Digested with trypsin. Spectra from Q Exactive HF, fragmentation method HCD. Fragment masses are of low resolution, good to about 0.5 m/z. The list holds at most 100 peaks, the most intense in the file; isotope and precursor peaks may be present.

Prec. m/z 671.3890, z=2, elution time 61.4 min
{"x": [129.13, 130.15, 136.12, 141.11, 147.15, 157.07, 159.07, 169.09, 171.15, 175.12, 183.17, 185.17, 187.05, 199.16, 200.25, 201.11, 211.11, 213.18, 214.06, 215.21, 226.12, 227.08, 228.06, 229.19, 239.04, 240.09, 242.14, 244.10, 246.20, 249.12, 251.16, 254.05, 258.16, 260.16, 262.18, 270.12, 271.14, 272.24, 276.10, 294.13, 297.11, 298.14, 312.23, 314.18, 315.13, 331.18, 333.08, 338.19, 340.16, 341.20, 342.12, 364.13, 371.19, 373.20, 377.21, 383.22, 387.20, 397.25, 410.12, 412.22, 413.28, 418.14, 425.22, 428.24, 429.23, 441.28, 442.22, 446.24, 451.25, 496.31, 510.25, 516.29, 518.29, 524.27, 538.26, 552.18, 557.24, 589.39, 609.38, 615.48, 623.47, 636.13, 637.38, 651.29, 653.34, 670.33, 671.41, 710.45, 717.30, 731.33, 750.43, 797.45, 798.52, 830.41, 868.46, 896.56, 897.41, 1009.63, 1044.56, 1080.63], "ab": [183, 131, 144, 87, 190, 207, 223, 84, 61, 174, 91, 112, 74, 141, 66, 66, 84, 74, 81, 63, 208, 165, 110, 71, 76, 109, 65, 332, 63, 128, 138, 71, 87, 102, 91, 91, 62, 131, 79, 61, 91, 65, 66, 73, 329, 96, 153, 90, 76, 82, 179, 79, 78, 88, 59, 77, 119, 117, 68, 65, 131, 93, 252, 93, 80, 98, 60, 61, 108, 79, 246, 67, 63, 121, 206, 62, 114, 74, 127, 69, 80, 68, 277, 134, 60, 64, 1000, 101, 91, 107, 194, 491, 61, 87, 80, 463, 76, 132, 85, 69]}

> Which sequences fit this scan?
SSSALVSSLHLLK 0.99

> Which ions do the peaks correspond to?
129.13 y1-H2O
147.15 y1
157.07 b2-H2O
175.12 b2
242.14 y2-H2O
244.10 b3-H2O
260.16 y2
262.18 b3
315.13 b4-H2O
333.08 b4
373.20 y3
428.24 b5-H2O
446.24 b5
510.25 y4
623.47 y5
710.45 y6
797.45 y7
798.52 y7 13C
896.56 y8
897.41 y8 13C
1009.63 y9
1080.63 y10

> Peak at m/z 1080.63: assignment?
m/z 1080.63 is labelled y10, which refers to the last 10 residues (ALVSSLHLLK), charge 1+.

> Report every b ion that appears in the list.
b2, b3, b4 and b5.

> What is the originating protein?
Coatomer subunit gamma-1 (COPG1, Q9Y678), residues 156 to 168.

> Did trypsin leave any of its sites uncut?
Missed sites: 0.